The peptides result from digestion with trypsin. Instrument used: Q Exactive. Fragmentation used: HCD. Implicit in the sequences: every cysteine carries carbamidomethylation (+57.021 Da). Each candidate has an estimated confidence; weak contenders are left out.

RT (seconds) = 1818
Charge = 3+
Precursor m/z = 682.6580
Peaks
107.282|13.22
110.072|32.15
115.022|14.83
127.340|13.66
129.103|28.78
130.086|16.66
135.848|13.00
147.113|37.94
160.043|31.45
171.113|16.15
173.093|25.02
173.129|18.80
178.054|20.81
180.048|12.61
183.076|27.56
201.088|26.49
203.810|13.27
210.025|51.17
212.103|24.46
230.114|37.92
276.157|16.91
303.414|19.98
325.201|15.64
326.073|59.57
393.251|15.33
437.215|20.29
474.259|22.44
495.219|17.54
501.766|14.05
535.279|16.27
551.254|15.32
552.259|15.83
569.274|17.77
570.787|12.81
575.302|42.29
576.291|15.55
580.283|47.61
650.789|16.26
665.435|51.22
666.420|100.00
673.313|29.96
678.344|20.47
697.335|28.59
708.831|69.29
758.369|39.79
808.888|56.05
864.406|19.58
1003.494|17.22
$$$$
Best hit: EATQTVAADTRPDDTPTEK - 0.99
Mods: none
Calculated mass: 2044.9549 Da
Precursor mass error: -1.3 ppm
Explained intensity: 39%
Bonds covered: 10 of 18
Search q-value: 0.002
Identified fragments:
147.113: y1 +K
276.157: y2 +E
474.259: y4 +PT
575.302: y5 +T
580.283: y10 2+
673.313: y12 2+ +AD
708.831: y13 2+ +A
758.369: y14 2+ +V
808.888: y15 2+ +T
201.088: b2 +EA
129.103: y1-H2O
130.086: y1-NH3
864.406: y16-NH3 2+
183.076: b2-H2O
173.093: a2